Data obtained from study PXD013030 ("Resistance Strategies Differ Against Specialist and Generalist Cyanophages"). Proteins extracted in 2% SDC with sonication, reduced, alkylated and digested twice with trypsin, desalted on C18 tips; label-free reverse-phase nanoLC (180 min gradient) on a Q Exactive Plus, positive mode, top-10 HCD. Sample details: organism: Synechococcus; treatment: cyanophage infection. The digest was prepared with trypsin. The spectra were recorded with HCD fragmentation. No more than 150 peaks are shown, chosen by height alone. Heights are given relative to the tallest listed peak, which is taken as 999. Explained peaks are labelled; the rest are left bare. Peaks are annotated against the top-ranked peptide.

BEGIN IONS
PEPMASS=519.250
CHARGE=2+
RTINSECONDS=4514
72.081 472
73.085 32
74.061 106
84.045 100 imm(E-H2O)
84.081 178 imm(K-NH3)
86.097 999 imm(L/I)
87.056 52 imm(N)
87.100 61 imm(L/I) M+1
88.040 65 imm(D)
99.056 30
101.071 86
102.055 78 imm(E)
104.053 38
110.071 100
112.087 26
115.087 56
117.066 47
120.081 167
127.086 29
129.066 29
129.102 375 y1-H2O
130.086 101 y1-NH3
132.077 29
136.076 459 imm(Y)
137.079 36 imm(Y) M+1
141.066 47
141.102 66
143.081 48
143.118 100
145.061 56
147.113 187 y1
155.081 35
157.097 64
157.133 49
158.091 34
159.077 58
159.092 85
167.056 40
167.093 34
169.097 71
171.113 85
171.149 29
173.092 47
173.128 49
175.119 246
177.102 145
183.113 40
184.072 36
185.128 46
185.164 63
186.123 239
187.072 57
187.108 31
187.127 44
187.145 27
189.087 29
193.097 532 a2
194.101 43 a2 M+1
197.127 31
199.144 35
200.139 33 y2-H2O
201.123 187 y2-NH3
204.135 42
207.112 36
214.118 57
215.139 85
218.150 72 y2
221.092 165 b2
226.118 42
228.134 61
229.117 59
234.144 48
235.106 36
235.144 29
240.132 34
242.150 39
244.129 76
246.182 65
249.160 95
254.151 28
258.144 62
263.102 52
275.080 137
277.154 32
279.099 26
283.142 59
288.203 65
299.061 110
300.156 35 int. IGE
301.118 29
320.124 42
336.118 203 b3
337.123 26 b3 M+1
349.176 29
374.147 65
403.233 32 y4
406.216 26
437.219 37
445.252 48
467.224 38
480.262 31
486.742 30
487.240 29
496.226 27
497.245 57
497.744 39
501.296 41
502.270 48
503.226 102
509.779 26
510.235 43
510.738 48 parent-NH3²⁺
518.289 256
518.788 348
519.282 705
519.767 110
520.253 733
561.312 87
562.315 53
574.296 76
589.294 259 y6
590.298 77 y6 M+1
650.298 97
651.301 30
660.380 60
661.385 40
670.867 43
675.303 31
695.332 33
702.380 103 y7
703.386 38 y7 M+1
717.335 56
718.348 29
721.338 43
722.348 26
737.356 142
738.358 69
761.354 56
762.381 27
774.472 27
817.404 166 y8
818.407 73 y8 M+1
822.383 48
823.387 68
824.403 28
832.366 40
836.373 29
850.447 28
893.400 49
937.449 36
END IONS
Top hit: GYDIGENAAK
Confidence in the match: almost certain
Chemical formula: C44H68N12O17
Explained intensity: 35%
Cleavages seen: 6 of 9
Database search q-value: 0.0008
Neutral mass: 1036.485 Da
Order not fixed by the main ion series: G1-Y2, G5-E6, N7-A8